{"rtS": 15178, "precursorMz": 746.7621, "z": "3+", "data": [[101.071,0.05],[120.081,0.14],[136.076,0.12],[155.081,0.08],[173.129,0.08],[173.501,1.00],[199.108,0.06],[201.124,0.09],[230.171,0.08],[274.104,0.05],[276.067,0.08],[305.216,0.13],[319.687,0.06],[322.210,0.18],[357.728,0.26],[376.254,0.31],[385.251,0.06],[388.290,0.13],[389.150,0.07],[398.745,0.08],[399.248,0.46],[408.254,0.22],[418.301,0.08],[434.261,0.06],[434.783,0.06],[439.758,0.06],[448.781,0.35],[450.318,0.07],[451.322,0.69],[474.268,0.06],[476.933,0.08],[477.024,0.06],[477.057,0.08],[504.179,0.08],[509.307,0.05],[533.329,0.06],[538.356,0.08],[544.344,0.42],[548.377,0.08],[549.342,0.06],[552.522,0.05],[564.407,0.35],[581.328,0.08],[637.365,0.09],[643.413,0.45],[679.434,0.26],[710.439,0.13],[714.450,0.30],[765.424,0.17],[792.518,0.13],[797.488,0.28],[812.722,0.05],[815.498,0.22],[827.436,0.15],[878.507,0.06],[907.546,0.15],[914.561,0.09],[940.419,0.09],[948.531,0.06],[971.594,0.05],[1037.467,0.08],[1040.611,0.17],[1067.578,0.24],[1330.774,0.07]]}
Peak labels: 173.129 (internal-TV-CO), 201.124 (internal-TV), 276.067 (internal-C[Carbamidomethyl]D), 305.216 (cleaved tag), 376.254 (b(1)), 389.150 (internal-IC[Carbamidomethyl]D), 451.322 (y(1)), 504.179 (internal-C[Carbamidomethyl]DLN[Deamidated]), 544.344 (b(3)), 564.407 (y(2)), 643.413 (b(4)), 679.434 (y(3)), 714.450 (b(5)), 792.518 (y(4)), 797.488 (b(6)-H2O), 815.498 (b(6)), 907.546 (y(5)), 914.561 (b(7)), 971.594 (b(8)), 1040.611 (b(9)-H2O), 1067.578 (y(6))
Best hit: [TMTpro]-APAVATVGSIC[Carbamidomethyl]DLN[Deamidated]LK[TMTpro] - 99%
Modified residues: a TMTpro tag on the N-terminus, carbamidomethylation on C11, deamidation on N14 and a TMTpro tag on K16
Elemental formula: C86[13C]14H170N20[15N]4O30S
Theoretical neutral mass: 2237.2587 Da
Mass error: +2.6 ppm
Share of listed intensity explained: 46%
Backbone bonds with an ion: 13 of 15
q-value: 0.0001
Order not fixed by the main ion series: P2-A3, S9-I10

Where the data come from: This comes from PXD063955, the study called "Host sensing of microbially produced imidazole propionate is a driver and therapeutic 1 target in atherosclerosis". Sample organism: Mus musculus. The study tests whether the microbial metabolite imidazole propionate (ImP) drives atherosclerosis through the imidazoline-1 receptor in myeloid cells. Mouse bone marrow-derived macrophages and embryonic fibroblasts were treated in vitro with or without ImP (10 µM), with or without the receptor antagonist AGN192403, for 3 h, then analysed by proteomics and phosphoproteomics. The proteins had been digested by trypsin. Fragmentation by HCD; spectra measured on Orbitrap Fusion.